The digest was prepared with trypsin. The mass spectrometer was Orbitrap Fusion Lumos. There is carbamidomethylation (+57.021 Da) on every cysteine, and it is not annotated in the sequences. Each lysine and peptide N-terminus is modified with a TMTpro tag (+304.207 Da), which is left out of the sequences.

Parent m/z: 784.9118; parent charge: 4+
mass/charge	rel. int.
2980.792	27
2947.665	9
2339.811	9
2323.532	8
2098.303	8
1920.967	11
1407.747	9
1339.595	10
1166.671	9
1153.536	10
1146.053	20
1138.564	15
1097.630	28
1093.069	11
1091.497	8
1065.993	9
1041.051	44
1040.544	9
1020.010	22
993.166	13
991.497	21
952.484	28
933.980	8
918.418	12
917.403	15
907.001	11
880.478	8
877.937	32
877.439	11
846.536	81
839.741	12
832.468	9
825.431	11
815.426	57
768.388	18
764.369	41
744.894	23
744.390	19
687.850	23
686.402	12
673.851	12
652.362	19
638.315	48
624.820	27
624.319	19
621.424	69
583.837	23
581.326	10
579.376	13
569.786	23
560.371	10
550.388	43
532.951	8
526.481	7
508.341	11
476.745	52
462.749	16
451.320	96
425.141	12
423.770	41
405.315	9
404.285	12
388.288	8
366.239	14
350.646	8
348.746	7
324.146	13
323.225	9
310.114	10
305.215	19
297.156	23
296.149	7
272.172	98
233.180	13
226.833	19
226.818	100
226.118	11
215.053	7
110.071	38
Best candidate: FEAYHWHVIHEIDGHDPQAVK (confidence 99%)
PTMs: only the fixed ones
Molecular formula: C133[13C]14H212N34[15N]4O38
Theoretical neutral mass: 3135.6176 Da
Error: +0.2 ppm
Observed mass: 3135.618 Da
Residues whose order the peaks leave open: F1-E2, H10-E11, H15-D16, P17-Q18
Ions assigned:
451.320	y1
550.388	y2
621.424	y3
846.536	y5
423.770	y5²⁺
825.431	y12²⁺
1093.069	y16²⁺
581.326	b2
652.362	b3
815.426	b4
952.484	b5
476.745	b5²⁺
1138.564	b6
569.786	b6²⁺
638.315	b7²⁺
687.850	b8²⁺
744.390	b9²⁺
877.439	b11²⁺
933.980	b12²⁺
991.497	b13²⁺
1020.010	b14²⁺
1146.053	b16²⁺
764.369	b16³⁺
226.118	PQ internal
296.149	HW-CO internal
297.156	PQA internal
310.114	DGH internal
324.146	HW internal
425.141	DGHD internal
110.071	H immonium
305.215	whole tag
744.894	b9²⁺ 13C